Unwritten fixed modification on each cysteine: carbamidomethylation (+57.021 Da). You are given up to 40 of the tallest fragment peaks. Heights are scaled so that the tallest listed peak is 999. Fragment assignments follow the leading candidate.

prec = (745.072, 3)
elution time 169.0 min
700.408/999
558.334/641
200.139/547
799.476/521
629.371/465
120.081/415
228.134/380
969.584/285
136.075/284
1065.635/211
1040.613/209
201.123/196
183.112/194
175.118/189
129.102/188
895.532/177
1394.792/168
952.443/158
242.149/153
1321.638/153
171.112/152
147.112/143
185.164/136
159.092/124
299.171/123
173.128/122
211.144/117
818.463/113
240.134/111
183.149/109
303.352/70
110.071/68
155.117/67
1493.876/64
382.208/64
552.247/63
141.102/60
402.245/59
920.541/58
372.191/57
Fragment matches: 175.12 (y1 +R), 402.25 (y3 +NI), 558.33 (y5 +GV), 629.37 (y6 +A), 700.41 (y7 +A), 799.48 (y8 +V), 969.58 (y10 +GL), 1040.61 (y11 +A), 201.12 (b2 +IS), 552.25 (b5 +GYM), 952.44 (b9), 1321.64 (b13), 895.53 (y9-NH3), 183.11 (b2-H2O), 240.13 (b3-H2O), 173.13 (a2), 171.11 (internal-GL), 200.14 (internal-NI-CO), 228.13 (internal-NI), 242.15 (internal-LQ), 299.17 (internal-VAAG), 136.08 (immonium Y)
ID: ISGYMLESALQAGLVAAGVNIR 0.99
Backbone bonds with an ion: 12 of 21
Order not shown by the fragments: I1-S2, G3-M5, L6-A9, L10-Q11, G18-V19, N20-I21

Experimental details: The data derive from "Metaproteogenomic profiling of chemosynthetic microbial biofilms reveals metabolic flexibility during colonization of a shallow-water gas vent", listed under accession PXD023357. The sample: organism: microbial mat metagenome (Epsilon- and Gammaproteobacteria); material: filamentous microbial biofilm; setting: shallow-water marine gas vent, about 3 m depth; extract: total protein, Laemmli buffer and urea, in-gel trypsin digest; method: label-free nanoLC-MS/MS, C18, Q Exactive HF, data-dependent acquisition. Cleaved with trypsin.